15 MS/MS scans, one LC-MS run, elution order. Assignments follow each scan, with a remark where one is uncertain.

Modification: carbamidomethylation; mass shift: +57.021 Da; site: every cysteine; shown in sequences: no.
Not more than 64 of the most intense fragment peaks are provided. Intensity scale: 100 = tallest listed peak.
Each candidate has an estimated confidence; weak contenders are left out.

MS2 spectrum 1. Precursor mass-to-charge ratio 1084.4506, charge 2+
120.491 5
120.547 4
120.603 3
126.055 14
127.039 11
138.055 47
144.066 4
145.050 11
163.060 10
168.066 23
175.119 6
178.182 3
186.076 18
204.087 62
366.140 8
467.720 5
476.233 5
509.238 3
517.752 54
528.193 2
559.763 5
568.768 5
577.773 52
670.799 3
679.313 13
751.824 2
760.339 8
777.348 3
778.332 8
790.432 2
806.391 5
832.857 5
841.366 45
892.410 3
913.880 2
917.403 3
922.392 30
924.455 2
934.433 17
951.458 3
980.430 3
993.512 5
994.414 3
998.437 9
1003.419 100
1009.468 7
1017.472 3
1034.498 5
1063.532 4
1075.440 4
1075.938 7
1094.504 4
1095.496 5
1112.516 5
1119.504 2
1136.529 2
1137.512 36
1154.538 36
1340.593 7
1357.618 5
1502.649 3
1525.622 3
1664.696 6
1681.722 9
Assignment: no peptide assigned

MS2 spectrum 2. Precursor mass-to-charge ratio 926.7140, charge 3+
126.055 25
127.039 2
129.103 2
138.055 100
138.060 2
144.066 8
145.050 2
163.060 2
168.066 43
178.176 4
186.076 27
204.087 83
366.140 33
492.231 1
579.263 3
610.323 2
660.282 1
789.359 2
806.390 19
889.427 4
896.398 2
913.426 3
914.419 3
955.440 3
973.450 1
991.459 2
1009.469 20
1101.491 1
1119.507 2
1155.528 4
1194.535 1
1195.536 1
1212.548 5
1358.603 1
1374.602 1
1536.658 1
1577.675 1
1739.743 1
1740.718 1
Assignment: NISSEEK carrying about 1972 Da of N-glycan of unsettled composition
How sure: 90%
Also possible: nothing close
Ions assigned: oxonium HexNAc fragment (138.055) | oxonium HexNAc (204.087) | oxonium HexNAc-2H2O (168.066) | oxonium HexHexNAc (366.140) | oxonium HexNAc-H2O (186.076) | Y1 (1009.469) | Y0 (806.390) | oxonium HexNAc fragment (144.066) | Y2 (1212.548) | Y1+Fuc (1155.528) | y5 (579.263) | y1-H2O (129.103) | Y3 (1374.602) | y4 (492.231) | Y4 (1536.658) | Y2+Fuc (1358.603) | b6 (660.282)

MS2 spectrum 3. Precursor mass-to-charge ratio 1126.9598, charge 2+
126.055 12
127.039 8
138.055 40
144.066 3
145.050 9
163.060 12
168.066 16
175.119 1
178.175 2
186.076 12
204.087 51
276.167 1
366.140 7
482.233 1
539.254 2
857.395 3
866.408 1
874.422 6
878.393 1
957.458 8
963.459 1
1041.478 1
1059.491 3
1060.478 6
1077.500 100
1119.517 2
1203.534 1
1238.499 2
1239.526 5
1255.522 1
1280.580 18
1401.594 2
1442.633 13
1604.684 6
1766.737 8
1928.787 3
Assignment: NPCNITR plus an N-glycan near 1378 Da; its composition is open
How sure: 90%
Also possible: nothing close
Ions assigned: Y1 (1077.500) | oxonium HexNAc (204.087) | oxonium HexNAc fragment (138.055) | Y2 (1280.580) | oxonium HexNAc-2H2O (168.066) | Y3 (1442.633) | oxonium HexNAc-H2O (186.076) | Y5 (1766.737) | oxonium HexHexNAc (366.140) | Y0 (874.422) | Y4 (1604.684) | oxonium HexNAc fragment (144.066) | Y1 2+ (539.254) | y1 (175.119) | y2 (276.167)

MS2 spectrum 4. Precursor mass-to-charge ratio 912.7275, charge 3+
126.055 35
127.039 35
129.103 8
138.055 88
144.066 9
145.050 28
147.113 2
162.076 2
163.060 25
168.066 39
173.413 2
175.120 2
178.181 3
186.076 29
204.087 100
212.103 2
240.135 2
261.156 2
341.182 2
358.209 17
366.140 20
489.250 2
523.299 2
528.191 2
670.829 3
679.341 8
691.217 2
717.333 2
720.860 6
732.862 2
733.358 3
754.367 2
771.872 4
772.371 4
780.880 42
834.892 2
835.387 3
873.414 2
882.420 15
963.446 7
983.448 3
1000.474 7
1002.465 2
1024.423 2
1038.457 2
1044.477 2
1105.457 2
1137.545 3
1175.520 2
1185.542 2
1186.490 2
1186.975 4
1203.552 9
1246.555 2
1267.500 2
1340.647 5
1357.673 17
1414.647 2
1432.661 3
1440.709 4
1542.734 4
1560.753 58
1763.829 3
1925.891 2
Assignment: KSVAHNMTMPNK with an N-glycan of about 1378 Da, composition not settled
How sure: 90%
Also possible: nothing close
Ions assigned: oxonium HexNAc (204.087) | oxonium HexNAc fragment (138.055) | Y1 (1560.753) | Y1 2+ (780.880) | oxonium HexNAc-2H2O (168.066) | oxonium HexNAc-H2O (186.076) | oxonium HexHexNAc (366.140) | y3 (358.209) | Y0 (1357.673) | Y2 2+ (882.420) | oxonium HexNAc fragment (144.066) | Y0 2+ (679.341) | y1-H2O (129.103) | Y3 2+ (963.446) | b9 (1000.474) | y7 (835.387) | Y2 (1763.829) | b9-NH3 (983.448) | b5 (523.299) | Y3 (1925.891) | y4 (489.250) | Y4 2+ (1044.477) | oxonium Hex2HexNAc (528.191) | int(PN) (212.103) | y2 (261.156) | y1 (147.113) | y3-NH3 (341.182)

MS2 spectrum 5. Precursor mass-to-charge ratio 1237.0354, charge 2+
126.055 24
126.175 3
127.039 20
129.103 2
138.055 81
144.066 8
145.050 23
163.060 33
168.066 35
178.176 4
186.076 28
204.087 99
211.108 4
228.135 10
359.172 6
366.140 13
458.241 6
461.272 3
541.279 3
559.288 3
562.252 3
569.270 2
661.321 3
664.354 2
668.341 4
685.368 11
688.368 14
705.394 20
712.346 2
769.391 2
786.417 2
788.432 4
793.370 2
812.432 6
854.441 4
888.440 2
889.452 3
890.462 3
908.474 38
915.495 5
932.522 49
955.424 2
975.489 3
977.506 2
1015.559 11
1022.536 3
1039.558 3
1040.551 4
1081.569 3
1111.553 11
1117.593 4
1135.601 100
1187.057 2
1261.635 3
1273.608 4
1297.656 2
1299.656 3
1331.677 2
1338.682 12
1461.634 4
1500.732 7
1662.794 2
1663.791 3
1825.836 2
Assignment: VQPFN(+1540.53)VTK
How sure: 90%
Also possible: nothing close
Ions assigned: Y1 (1135.601) | oxonium HexNAc (204.087) | oxonium HexNAc fragment (138.055) | Y0 (932.522) | oxonium HexNAc-2H2O (168.066) | oxonium HexNAc-H2O (186.076) | y6 (705.394) | y6-NH3 (688.368) | oxonium HexHexNAc (366.140) | Y2 (1338.682) | b6 (685.368) | b2 (228.135) | oxonium HexNAc fragment (144.066) | Y3 (1500.732) | int(PFNV) (458.241) | int(PFN) (359.172) | b2-NH3 (211.108) | b6-NH3 (668.341) | int(PFNVT) (559.288) | y4 (461.272) | Y4 isotope (1663.791) | b5-NH3 (569.270) | Y4 (1662.794) | y1-H2O (129.103) | b7 (786.417) | b7-NH3 (769.391)

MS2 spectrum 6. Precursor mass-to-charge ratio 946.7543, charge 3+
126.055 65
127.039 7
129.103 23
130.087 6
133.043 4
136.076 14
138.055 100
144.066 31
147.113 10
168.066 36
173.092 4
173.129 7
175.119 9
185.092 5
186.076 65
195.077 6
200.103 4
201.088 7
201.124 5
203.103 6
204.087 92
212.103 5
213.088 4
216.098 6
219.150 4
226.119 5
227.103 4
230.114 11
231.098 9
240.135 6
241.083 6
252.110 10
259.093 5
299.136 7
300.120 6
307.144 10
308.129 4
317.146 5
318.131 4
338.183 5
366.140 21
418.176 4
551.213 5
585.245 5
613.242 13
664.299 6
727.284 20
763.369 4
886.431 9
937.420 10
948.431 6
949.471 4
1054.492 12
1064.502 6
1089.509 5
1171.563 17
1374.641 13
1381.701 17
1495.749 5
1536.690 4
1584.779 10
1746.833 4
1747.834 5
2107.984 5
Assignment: no confident match

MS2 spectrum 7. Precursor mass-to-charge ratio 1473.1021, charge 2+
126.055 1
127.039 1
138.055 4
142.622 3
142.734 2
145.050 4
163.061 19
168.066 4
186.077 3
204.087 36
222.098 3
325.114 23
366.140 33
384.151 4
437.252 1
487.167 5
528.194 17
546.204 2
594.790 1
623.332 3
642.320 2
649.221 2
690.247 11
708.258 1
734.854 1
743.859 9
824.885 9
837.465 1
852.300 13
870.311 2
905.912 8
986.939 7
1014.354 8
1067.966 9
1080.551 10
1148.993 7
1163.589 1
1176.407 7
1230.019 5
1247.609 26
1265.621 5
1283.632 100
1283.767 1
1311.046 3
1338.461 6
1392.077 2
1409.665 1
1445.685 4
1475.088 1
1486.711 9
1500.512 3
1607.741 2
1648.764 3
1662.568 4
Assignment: N(+1864.63)ETIWYVR
How sure: 90%
Also possible: nothing close
Ions assigned: Y1 (1283.632) | oxonium HexNAc (204.087) | oxonium HexHexNAc (366.140) | oxonium Hex2HexNAc (528.194) | Y0 (1080.551) | Y3 2+ (824.885) | Y2 (1486.711) | Y2 2+ (743.859) | Y4 2+ (905.912) | Y5 2+ (986.939) | oxonium HexNAc-2H2O (168.066) | oxonium HexNAc fragment (138.055) | Y3 (1648.764) | y4 (623.332) | oxonium HexNAc-H2O (186.077) | Y1 2+ (642.320) | y3 (437.252) | y6 (837.465)

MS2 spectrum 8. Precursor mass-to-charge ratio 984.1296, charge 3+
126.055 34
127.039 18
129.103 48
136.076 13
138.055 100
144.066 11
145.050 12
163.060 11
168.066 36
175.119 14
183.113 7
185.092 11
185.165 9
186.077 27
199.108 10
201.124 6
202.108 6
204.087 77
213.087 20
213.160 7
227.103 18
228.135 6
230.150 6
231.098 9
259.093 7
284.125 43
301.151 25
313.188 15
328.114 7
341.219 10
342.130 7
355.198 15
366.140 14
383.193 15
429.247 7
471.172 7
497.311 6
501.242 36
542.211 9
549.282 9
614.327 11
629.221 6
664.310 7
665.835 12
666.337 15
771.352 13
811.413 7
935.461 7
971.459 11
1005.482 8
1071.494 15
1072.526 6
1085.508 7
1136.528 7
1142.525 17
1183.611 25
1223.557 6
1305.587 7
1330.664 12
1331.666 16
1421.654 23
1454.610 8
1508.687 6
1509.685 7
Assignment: no peptide assigned

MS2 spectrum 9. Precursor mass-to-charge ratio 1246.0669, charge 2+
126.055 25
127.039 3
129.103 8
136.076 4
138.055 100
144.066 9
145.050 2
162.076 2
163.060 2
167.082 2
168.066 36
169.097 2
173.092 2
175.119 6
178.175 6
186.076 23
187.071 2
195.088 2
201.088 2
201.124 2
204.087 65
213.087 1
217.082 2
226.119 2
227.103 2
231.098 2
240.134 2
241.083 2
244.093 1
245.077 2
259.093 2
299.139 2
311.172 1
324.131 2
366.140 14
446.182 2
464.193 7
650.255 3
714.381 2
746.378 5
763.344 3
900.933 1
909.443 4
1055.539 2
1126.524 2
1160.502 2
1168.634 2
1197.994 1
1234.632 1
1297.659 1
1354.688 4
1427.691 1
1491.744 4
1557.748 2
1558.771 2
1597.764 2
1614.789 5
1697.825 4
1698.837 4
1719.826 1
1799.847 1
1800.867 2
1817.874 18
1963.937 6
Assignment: YYHGELSYLN(+876.32)VTR
How sure: 90%
Also possible: nothing close
Ions assigned: oxonium HexNAc fragment (138.055) | oxonium HexNAc (204.087) | oxonium HexNAc-2H2O (168.066) | oxonium HexNAc-H2O (186.076) | Y1 (1817.874) | oxonium HexHexNAc (366.140) | oxonium HexNAc fragment (144.066) | b3 (464.193) | y1 (175.119) | Y1+Fuc (1963.937) | Y0 (1614.789) | Y1 2+ (909.443) | Y immonium (136.076) | b5 (650.255) | b6 (763.344) | int(HGE) (324.131) | int(GE) (187.071) | b3-H2O (446.182) | int(HG) (195.088) | a2 (299.139) | b9 (1126.524) | int(LS) (201.124)

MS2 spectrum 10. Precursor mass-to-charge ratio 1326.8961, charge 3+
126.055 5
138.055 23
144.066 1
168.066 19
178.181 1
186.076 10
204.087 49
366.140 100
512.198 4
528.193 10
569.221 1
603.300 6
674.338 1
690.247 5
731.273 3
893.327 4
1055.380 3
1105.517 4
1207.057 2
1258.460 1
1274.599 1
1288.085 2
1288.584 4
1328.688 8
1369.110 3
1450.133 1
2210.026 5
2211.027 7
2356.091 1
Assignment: none found

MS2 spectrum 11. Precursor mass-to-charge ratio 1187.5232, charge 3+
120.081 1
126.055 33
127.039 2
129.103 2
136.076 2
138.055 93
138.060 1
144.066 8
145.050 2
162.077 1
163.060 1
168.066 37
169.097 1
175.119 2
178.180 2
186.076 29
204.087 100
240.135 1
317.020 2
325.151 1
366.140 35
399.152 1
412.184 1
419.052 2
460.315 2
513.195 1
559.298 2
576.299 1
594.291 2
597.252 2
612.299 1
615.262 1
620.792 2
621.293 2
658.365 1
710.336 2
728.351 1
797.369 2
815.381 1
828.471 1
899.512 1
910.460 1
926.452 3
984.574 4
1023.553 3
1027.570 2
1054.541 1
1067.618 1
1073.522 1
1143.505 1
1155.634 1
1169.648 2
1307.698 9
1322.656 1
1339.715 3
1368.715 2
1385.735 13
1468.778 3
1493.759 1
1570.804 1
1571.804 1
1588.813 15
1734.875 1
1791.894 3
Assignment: no peptide assigned

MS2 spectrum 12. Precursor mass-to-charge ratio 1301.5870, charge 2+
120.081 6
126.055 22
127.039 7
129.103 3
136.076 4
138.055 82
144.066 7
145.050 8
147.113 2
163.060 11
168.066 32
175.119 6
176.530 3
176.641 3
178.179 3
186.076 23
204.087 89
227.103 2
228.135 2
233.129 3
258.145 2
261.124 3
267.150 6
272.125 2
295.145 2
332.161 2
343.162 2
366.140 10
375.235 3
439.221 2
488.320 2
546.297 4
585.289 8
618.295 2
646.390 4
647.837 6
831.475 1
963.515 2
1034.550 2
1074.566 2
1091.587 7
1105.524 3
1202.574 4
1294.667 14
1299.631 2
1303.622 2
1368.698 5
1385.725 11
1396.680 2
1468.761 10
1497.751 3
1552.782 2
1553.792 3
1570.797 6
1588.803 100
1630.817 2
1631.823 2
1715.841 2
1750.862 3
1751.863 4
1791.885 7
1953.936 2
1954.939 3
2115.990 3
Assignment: FFPYANGTLSIR, glycosylated (about 1216 Da of glycan, composition uncertain)
How sure: 90%
Also possible: nothing close
Ions assigned: Y1 (1588.803) | oxonium HexNAc (204.087) | oxonium HexNAc fragment (138.055) | oxonium HexNAc-2H2O (168.066) | oxonium HexNAc-H2O (186.076) | Y0 (1385.725) | oxonium HexHexNAc (366.140) | oxonium HexNAc fragment (144.066) | y10 (1091.587) | Y2 (1791.885) | F immonium (120.081) | y1 (175.119) | a2 (267.150) | y10 2+ (546.297) | y6 (646.390) | Y immonium (136.076) | int(PY-CO) (233.129) | Y4 (2115.990) | y3 (375.235) | int(PY) (261.124) | Y3 isotope (1954.939) | y10-NH3 (1074.566) | b2 (295.145) | Y3 (1953.936) | int(PYA) (332.161) | y4 (488.320) | y8 (831.475)

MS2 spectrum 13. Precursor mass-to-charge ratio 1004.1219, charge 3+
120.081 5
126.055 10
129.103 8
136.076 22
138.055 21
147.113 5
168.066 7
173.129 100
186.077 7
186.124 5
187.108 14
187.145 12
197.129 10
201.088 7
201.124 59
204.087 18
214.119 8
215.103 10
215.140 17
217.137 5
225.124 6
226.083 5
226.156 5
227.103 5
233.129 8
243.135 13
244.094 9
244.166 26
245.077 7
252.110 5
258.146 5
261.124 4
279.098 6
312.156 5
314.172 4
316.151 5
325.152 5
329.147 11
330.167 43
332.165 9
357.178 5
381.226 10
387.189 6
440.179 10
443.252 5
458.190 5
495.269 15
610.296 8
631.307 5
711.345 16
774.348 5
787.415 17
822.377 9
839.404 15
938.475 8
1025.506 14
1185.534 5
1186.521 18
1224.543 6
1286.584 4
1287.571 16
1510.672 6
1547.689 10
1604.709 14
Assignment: no confident match

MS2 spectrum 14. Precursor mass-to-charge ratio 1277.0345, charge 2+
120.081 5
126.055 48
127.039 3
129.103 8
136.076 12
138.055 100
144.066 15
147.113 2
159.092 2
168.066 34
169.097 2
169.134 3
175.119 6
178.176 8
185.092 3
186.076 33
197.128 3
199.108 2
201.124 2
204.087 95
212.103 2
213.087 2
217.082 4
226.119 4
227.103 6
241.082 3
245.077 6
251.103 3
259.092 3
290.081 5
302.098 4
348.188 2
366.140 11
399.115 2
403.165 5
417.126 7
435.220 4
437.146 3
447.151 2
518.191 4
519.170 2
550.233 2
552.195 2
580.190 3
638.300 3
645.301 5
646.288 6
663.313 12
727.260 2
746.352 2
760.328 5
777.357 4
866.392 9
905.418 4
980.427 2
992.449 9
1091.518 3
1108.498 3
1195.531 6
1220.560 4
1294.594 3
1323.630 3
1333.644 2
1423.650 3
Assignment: VSGANPMSSN(+1460.53)K at M+1
How sure: 90%
Also possible: nothing close
Ions assigned: oxonium HexNAc fragment (138.055) | oxonium HexNAc (204.087) | oxonium HexNAc-2H2O (168.066) | oxonium HexNAc-H2O (186.076) | oxonium HexNAc fragment (144.066) | y6 (663.313) | oxonium HexHexNAc (366.140) | y10 (992.449) | y1-H2O (129.103) | y6-NH3 (646.288) | y7-NH3 (760.328) | y6-H2O (645.301) | int(PMSS) (403.165) | y9 (905.418) | b3-H2O (226.119) | y7 (777.357) | y4 (435.220) | Y0 (1091.518) | Y1 (1294.594) | int(NP) (212.103) | y1 (147.113) | y3 (348.188) | b2-H2O (169.097)

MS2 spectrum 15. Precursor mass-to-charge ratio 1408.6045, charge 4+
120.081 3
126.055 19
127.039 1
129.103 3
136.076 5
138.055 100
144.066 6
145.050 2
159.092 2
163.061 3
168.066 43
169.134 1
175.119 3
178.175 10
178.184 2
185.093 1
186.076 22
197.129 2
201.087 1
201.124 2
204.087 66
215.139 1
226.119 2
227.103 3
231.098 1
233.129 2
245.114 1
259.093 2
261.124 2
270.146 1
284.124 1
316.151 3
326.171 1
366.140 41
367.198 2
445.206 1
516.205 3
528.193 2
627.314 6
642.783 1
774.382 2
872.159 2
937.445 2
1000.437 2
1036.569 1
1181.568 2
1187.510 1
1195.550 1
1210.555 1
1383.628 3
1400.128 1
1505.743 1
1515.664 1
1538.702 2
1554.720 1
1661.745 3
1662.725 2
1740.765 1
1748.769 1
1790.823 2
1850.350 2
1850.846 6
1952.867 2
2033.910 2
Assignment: no peptide assigned

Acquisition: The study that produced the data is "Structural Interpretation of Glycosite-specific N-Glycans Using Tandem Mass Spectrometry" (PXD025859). Conditions of this sample: organism: Mus musculus; material: brain; treatment: sialidase. Protease used: trypsin. The peptide ions were fragmented by HCD; the mass spectrometer was Orbitrap Fusion Lumos.